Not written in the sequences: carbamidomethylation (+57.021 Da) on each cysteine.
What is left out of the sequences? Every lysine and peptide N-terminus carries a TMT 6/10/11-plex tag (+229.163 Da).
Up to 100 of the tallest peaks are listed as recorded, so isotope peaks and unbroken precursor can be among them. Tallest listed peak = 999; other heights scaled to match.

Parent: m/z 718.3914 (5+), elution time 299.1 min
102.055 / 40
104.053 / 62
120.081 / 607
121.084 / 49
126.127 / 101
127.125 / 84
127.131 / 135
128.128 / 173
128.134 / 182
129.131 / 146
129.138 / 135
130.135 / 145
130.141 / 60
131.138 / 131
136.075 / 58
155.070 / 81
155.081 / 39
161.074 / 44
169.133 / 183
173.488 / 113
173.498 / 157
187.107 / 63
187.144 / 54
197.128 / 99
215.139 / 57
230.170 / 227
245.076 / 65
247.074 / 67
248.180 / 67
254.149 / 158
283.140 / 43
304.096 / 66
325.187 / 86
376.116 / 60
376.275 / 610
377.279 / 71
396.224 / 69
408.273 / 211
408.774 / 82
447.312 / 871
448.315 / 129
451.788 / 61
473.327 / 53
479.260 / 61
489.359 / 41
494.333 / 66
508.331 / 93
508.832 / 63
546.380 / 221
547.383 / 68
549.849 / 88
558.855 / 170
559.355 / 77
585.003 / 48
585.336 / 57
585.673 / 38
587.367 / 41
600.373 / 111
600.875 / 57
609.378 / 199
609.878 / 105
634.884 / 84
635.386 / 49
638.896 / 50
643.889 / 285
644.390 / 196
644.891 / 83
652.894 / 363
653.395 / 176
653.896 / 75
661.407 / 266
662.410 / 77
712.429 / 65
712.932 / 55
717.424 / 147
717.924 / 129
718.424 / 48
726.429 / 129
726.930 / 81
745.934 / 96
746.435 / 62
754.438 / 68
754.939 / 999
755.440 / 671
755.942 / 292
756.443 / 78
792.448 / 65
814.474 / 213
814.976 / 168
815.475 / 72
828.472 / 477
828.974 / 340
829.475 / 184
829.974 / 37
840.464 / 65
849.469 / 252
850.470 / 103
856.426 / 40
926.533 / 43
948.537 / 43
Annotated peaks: 102.055 imm. E | 104.053 imm. M | 120.081 imm. F | 121.084 imm. F M+1 | 126.127 tag reporter | 127.125 tag reporter | 127.131 tag reporter | 128.128 tag reporter | 128.134 tag reporter | 129.131 tag reporter | 129.138 tag reporter | 130.135 tag reporter | 130.141 tag reporter | 131.138 tag reporter | 169.133 int PV-CO | 187.144 int LT-CO | 197.128 int PV | 215.139 int LT | 230.170 cleaved tag | 245.076 int DE | 247.074 int MD | 254.149 int PVG | 304.096 int GMD | 325.187 int PVGA | 376.116 int MDE | 376.275 y1 | 377.279 y1 M+1 | 396.224 int PVGAA | 408.273 b3(2+) | 408.774 b3(2+) M+1 | 447.312 y2 | 448.315 y2 M+1 | 451.788 b4(2+) | 508.331 b5(2+) | 508.832 b5(2+) M+1 | 546.380 y3 | 547.383 y3 M+1 | 549.849 b6-H2O(2+) | 558.855 b6(2+) | 559.355 b6(2+) M+1 | 600.373 b7-H2O(2+) | 600.875 b7-H2O(2+) M+1 | 609.378 b7(2+) | 609.878 b7(2+) M+1 | 643.889 b8-H2O(2+) | 644.390 b8-H2O(2+) M+1 | 644.891 b8-H2O(2+) M+2 | 652.894 b8(2+) | 653.395 b8(2+) M+1 | 653.896 b8(2+) M+2 | 661.407 y4 | 662.410 y4 M+1 | 726.429 b9(2+) | 726.930 b9(2+) M+1 | 745.934 b10-H2O(2+) | 746.435 b10-H2O(2+) M+1 | 754.939 b10(2+) | 755.440 b10(2+) M+1 | 755.942 b10(2+) M+2 | 756.443 b10(2+) M+3 | 792.448 y5 | 828.472 b11(2+) | 828.974 b11(2+) M+1 | 829.475 b11(2+) M+2 | 829.974 b11(2+) M+3 | 849.469 y6 | 850.470 y6 M+1 | 926.533 b13(2+) | 948.537 y7
Peptide candidates:
  KLDSLTTSFGFPVGAATLMDEVGMDVAK [98%]
Molecular formula: C152[13C]12H266N33[15N]3O48S2
Monoisotopic mass: 3586.9235 Da
Precursor error: -0.8 ppm
Share of listed intensity explained: 84%
Bonds covered: 17 of 27
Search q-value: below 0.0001
Precursor neutral mass: 3586.921 Da
Residues whose order the peaks leave open: K1-D3, P12-V13, G14-E21

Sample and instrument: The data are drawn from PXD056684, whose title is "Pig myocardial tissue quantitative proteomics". Taxon: Sus scrofa domesticus. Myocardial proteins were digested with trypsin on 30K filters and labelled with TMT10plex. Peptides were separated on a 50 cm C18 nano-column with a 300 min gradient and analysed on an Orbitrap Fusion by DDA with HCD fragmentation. Experimental condition: strain: Large White; material: myocardial tissue. Protease used: trypsin. Run on Orbitrap Fusion, fragmented with HCD.